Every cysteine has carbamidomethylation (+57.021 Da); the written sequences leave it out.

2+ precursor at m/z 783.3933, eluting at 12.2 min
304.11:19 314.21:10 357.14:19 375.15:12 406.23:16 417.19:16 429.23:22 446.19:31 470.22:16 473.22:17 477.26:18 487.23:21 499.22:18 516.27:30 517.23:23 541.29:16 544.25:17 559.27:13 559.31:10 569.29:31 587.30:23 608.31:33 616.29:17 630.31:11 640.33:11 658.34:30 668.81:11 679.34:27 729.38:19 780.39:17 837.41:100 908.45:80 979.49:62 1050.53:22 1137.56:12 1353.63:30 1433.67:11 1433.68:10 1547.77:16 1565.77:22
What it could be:
1. LVTDSAAAGTAMATGTK (99%)
Formula: C64H112N18O25S; Monoisotopic mass: 1564.7767 Da; Precursor mass error: -3.0 ppm; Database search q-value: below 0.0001; Source protein: Alkaline phosphatase (Amuc_0870, B2UQG8); Residues: 93-109; Protein's organism: Akkermansia muciniphila; Measured neutral mass: 1564.772 Da
Matched peaks: y9 at 837.41, y10 at 908.45, y11 at 979.49, y6 at 608.31, b5 at 516.27, y15 at 1353.63, b7 at 658.34, y7 at 679.34, b6 at 587.30, y12 at 1050.53, b4 at 429.23, int(TDS) at 304.11, b8 at 729.38, y5 at 477.26, y8 at 780.39, y4 at 406.23, y13 at 1137.56, int(TDSA) at 375.15, b7-18 at 640.33, y15-17^2 at 668.81, a6 at 559.31, b3 at 314.21

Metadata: Biological source: Akkermansia muciniphila ATCC BAA-835. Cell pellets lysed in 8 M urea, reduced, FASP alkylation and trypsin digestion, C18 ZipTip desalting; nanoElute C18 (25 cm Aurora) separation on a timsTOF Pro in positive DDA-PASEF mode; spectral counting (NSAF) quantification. Sample conditions: strain: ATCC BAA-835; treatment: monoculture; medium: BHI base medium; material: cell pellet; time: 24 h. Cleaved with trypsin. Spectra from timsTOF Pro.